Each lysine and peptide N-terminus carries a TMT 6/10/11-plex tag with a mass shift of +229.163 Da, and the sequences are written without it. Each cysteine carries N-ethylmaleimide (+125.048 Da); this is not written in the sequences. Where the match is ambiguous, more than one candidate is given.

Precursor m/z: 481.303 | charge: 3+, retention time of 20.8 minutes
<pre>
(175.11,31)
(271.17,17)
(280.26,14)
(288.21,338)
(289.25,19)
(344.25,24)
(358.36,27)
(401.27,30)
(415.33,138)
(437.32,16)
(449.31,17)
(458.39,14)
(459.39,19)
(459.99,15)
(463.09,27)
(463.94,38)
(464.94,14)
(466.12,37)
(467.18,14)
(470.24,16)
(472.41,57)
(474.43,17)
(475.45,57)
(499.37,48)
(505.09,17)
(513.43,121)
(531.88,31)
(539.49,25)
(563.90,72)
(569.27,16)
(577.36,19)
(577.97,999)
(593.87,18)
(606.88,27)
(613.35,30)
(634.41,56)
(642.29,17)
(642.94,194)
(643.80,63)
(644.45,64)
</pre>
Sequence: GKGEQVPIR
Probability correct: 0.35
Other possibilities: IRNSNLLARR (confidence 0.05)
Measured neutral mass: 1440.887 Da
Explained peaks for the first candidate: y_1 = 175.11, y_2 = 288.21, b_2 = 644.45, b_7^2 = 577.97, b_8^2 = 634.41, prec-H2O^3 = 475.45

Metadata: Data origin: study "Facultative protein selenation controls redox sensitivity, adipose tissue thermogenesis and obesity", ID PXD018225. Sampled organism(s): Mus musculus. Digest: trypsin. Instrument: LTQ Orbitrap Velos; fragmentation: CID. Fragments were measured at unit resolution, so match them within 0.5 m/z.